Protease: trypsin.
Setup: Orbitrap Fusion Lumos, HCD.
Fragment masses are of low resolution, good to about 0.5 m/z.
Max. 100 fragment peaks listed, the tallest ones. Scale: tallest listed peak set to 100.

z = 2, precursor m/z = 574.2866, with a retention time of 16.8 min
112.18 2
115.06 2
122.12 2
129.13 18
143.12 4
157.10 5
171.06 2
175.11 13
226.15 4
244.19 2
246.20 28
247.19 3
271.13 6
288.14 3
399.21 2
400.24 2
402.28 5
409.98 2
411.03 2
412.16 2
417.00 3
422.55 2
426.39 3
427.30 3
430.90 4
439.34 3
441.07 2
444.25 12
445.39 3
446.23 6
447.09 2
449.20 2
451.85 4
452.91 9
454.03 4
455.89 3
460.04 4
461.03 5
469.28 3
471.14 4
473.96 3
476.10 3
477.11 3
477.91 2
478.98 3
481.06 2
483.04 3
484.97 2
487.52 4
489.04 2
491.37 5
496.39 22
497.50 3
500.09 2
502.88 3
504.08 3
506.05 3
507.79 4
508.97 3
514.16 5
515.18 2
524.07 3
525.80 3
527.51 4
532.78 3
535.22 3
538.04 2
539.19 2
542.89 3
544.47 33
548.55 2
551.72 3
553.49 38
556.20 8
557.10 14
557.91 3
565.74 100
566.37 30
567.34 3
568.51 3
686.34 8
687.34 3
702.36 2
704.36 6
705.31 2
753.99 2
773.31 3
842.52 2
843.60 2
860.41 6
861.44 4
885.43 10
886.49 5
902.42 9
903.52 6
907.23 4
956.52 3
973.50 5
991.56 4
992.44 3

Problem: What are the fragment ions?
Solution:
- y1+, 175.11
- y2+, 246.20
- y4+, 446.23
- y6+, 704.36
- y7+, 860.41
- b2+, 288.14
- b3+, 444.25
- b5+, 702.36
- b6+, 773.31
- b7+, 902.42
- b8+, 973.50
- y1-H2O+, 157.10
- y6-H2O+, 686.34
- b2-NH3+, 271.13
- b3-NH3+, 427.30
- b4-NH3+, 556.20
- b7-NH3+, 885.43
- b8-NH3+, 956.52
- precursor-H2O++, 565.74
- b3+ isotope, 445.39
- y4+ isotope, 447.09
- y6+ isotope, 705.31
- y7+ isotope, 861.44
- b7-NH3+ isotope, 886.49
- b7+ isotope, 903.52

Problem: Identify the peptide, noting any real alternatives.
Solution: MRREEAEAR
Estimated probability: 0.99

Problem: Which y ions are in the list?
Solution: y1, y2, y4, y6 and y7.

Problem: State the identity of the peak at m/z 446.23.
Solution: The m/z 446.23 peak is y4+, meaning the last 4 residues (AEAR), charge 1+.

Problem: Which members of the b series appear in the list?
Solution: b2, b3, b5, b6, b7 and b8.